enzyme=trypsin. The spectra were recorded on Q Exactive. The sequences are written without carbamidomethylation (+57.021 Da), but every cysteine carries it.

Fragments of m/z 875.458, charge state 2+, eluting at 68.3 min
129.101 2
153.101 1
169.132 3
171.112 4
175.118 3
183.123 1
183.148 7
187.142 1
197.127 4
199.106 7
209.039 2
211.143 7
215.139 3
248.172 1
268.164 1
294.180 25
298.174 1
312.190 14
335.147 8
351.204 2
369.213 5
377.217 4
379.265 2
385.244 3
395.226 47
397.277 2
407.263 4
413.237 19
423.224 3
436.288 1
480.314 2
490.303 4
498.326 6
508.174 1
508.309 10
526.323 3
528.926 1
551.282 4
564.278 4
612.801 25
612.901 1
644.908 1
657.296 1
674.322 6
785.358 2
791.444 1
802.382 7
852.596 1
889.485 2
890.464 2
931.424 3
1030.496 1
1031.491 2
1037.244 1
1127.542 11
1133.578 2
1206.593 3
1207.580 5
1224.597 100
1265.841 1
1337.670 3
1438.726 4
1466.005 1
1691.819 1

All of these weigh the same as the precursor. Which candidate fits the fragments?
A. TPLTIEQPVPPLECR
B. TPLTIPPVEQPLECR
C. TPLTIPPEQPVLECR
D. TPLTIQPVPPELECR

Best fit: B
b and y ion matches: 11 for A, 16 for B, 13 for C and 10 for D.

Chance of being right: 99%
Fragment matches: y1 175.118 | y2 335.147 | y5 674.322 | y6 802.382 | y7 931.424 | y8 1030.496 | y9 1127.542 | y9(2+) 564.278 | y10 1224.597 | y10(2+) 612.801 | y11 1337.670 | y12 1438.726 | b2 199.106 | b3 312.190 | b4 413.237 | b5 526.323 | y5-17 657.296 | y6-17 785.358 | y10-18 1206.593 | y10-17 1207.580 | b3-18 294.180 | b4-18 395.226 | b5-18 508.309 | a2 171.112 | a4 385.244 | a5 498.326 | internal PV-28 169.132 | internal PL-28 183.148 | internal LT-28 187.142 | internal PV 197.127 | internal PL 211.143 | internal LT 215.139 | internal IPPV 407.263 | internal PPVE 423.224 | internal PPVEQ 551.282 | y8 M+1 1031.491